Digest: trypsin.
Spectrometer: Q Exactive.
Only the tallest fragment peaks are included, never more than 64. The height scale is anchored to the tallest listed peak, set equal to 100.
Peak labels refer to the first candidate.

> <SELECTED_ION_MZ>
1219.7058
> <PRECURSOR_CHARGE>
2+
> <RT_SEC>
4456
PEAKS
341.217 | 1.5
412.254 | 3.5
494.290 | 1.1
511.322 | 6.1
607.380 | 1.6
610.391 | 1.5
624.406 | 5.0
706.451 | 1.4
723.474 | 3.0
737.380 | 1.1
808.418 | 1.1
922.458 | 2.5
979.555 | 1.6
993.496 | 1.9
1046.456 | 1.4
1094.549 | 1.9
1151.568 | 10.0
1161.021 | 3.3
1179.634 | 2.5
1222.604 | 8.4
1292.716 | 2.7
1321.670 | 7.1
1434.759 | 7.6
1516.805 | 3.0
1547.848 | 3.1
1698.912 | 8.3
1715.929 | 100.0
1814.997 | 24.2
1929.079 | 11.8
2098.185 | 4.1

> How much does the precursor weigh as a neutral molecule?
2437.397 Da [(m/z − 1.00728) × 2].

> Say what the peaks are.
m/z 737.38: y6
m/z 808.42: y7
m/z 922.46: y8
m/z 993.50: y9
m/z 1094.55: y10
m/z 1151.57: y11
m/z 1222.60: y12
m/z 1321.67: y13
m/z 1434.76: y14
m/z 1547.85: y15
m/z 1715.93: y17
m/z 1815.00: y18
m/z 2098.19: y21
m/z 341.22: b3
m/z 412.25: b4
m/z 511.32: b5
m/z 624.41: b6
m/z 723.47: b7
m/z 1698.91: y17-NH3
m/z 607.38: b6-NH3
m/z 706.45: b7-NH3

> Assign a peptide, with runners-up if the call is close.
NILAVIVPALLVAGTANAAEIYNK
How sure: confident

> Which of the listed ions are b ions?
b3, b4, b5, b6 and b7.